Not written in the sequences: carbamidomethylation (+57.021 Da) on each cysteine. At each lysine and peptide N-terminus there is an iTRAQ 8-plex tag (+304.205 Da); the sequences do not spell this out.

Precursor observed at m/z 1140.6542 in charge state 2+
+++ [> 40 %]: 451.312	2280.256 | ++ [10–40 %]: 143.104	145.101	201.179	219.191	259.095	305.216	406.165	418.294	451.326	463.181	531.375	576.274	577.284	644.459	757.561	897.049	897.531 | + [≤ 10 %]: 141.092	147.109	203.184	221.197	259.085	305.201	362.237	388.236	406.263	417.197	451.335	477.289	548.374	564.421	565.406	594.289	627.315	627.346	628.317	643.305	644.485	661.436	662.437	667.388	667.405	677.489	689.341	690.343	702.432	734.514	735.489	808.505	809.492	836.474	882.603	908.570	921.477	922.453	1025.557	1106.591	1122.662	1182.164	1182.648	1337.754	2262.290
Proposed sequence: LLLITNSDYLYTDK, probability 99%
PTMs: only the fixed ones
Cleavages seen: 7 of 13
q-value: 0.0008
Protein match: 5'-nucleotidase domain-containing protein (Ahy_A01g000554, A0A445EKR7)
Location: 350-363
Precursor neutral mass: 2279.294 Da
Peaks accounted for: 418.29: b1+, 451.31: y1+, 531.38: b2+, 644.46: b3+, 667.39: y3+, 1106.59: y6+, 1337.75: b9+

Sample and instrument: The specimen is from Arachis hypogaea. Enzyme: trypsin. Measurements were performed with TripleTOF 5600 as the instrument.